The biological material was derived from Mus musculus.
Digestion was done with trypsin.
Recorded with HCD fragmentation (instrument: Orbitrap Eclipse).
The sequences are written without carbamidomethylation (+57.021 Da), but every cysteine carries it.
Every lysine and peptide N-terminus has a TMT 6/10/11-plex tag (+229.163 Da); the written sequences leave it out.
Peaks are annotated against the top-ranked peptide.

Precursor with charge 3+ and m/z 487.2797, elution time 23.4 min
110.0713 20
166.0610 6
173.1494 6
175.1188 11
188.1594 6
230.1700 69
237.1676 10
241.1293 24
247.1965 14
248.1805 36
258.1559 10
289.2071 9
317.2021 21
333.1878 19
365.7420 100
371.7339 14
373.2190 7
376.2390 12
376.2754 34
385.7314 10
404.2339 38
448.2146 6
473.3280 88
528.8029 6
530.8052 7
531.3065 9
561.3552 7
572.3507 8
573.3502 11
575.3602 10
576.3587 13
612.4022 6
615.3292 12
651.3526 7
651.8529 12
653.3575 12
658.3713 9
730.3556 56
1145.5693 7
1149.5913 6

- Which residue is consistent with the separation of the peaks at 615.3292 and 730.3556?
  The distance between the peaks is 115.0264, which fits the residue mass of aspartate (D), 115.0269.

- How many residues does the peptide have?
  9 residues.

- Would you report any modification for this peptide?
  None.

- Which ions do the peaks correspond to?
  y1 (376.28); y2 (473.33); y2(2+) (237.17); y4(2+) (365.74); y7(2+) (528.80); b1 (317.20); b2 (404.23); b4 (615.33); b5 (730.36); y3-NH3 (612.40); a1 (289.21); a2 (376.24); internal TR (258.16); whole tag (230.17)

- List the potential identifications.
    SSPNDTRPK | 99%

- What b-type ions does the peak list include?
  b1, b2, b4 and b5.